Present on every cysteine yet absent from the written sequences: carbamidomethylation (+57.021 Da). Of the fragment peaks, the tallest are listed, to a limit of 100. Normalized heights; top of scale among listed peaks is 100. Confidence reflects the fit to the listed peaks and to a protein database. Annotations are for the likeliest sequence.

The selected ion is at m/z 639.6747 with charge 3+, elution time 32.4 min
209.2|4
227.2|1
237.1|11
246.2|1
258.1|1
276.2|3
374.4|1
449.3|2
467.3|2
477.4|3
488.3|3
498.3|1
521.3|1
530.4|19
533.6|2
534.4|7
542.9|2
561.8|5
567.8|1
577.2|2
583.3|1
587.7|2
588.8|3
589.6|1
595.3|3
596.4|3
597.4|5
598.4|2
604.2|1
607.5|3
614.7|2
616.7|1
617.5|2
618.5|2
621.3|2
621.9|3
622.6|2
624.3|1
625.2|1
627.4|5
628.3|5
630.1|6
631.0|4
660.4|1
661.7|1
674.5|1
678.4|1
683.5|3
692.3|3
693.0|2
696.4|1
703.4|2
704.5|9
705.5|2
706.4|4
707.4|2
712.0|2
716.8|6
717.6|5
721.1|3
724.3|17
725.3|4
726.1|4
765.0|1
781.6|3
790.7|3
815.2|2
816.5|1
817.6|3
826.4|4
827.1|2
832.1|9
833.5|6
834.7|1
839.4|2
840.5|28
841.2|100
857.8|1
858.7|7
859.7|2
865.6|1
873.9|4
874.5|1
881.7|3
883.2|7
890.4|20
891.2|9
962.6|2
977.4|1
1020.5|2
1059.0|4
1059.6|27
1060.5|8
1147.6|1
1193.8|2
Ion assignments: y4 477.4 | y5 534.4 | y7 704.5 | y8 833.5 | y10 1059.6 | y10++ 530.4 | y11++ 597.4 | y13++ 726.1 | y15++ 841.2 | y16++ 890.4 | b2 237.1 | b4 467.3 | b5 595.3 | b6 724.3 | b10++ 607.5 | b12++ 692.3 | b15++ 826.4 | b16++ 883.2 | y15-H2O++ 832.1 | b6-H2O 706.4 | b7-H2O 840.5 | a2 209.2 | y7 isotope 705.5 | b6-H2O isotope 707.4 | b6 isotope 725.3 | y10 isotope 1060.5
Candidate sequences:
  HVTEQEK(+6.02)PEEGLGPNIK(+6.02) (prob. 99%)
Formula: C70[13C]12H133N23O29
From protein: Dolichyl-diphosphooligosaccharide--protein glycosyltransferase subunit STT3B (Stt3b, Q3TDQ1)
Residues: 517-533
Order not shown by the fragments: T3-E4, P8-E9, G11-L12, P14-N15

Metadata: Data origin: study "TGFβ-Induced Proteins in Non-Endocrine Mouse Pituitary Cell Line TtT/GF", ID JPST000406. The biological source of the sample is Mus musculus. Proteins were subjected to digestion with trypsin. The spectra were recorded on LTQ Orbitrap. MS2 resolution: low (0.5 m/z tolerance).